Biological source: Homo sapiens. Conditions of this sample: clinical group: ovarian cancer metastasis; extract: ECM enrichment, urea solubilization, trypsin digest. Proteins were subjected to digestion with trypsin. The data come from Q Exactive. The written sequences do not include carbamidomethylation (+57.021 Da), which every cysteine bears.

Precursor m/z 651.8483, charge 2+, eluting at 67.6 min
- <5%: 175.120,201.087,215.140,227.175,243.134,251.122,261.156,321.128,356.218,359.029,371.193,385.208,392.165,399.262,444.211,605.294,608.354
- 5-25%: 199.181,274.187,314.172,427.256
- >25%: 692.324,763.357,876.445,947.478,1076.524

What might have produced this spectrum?
ILEALASSEDVR
Match confidence: 99%
Competing matches: none found

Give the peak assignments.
{"y1": 175.120, "a2": 199.181, "EA internal": 201.087, "LE-CO internal": 215.140, "b2": 227.175, "LE internal": 243.134, "y2": 274.187, "LEA internal": 314.172, "b3": 356.218, "EALA internal": 385.208, "a4": 399.262, "b4": 427.256, "y5": 605.294, "y6": 692.324, "y7": 763.357, "y8": 876.445, "y9": 947.478, "y10": 1076.524}

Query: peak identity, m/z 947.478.
That peak, m/z 947.478, is y9: the last 9 residues (ALASSEDVR), charge 1+.

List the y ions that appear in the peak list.
y1, y2, y5, y6, y7, y8, y9 and y10.

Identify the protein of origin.
Leucyl-cystinyl aminopeptidase (LNPEP, Q9UIQ6), residues 893 to 904.